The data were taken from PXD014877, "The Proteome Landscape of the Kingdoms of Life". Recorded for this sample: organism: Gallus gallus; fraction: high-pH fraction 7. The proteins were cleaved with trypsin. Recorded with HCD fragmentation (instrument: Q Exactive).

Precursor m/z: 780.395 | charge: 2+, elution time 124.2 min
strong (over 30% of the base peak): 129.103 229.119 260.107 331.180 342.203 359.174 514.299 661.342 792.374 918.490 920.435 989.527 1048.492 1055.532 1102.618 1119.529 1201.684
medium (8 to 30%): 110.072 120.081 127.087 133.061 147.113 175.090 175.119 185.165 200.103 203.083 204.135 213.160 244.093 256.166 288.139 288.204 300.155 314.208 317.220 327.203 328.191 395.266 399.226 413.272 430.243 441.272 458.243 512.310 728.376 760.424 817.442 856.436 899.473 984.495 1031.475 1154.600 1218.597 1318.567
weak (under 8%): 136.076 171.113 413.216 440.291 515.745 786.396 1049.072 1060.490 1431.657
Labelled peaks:
175.119 → y1+ +R
288.204 → y2+ +I
514.299 → y4+ +PE
661.342 → y5+ +M[Oxidation]
792.374 → y6+ +M
920.435 → y7+ +Q
1048.492 → y8+ +Q
1119.529 → y9+ +A
1218.597 → y10+ +V
229.119 → b2+ +LD
342.203 → b3+ +L
441.272 → b4+ +V
512.310 → b5+ +A
899.473 → b8+ +QQM
728.376 → y6-CH4SO+
856.436 → y7-CH4SO+
984.495 → y8-CH4SO+
1031.475 → y8-NH3+
515.745 → y8-H2O++
1055.532 → y9-CH4SO+
1154.600 → y10-CH4SO+
314.208 → a3+
399.226 → internal DLVA
Best hit: LDLVAQQMM[Oxidation]PEIR (85%)
Mods: oxidation on M9
Formula: C66H114N18O21S2
Monoisotopic mass: 1558.7847 Da
Backbone bonds with an ion: 10 of 12
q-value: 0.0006
Observed mass: 1558.775 Da
Order taken from the database: L1-D2, P10-E11
Looks chimeric with: AMGVVIATGVNTEIGK, charge 2, m/z 780.43; its peaks: y1+ 147.113, y2+ 204.135, b3+ 260.107, y3+ 317.220, b4+ 359.174, b5+ 458.243, y7+ 760.424, y8+ 817.442, y9+ 918.490, y10+ 989.527, y11+ 1102.618, y12+ 1201.684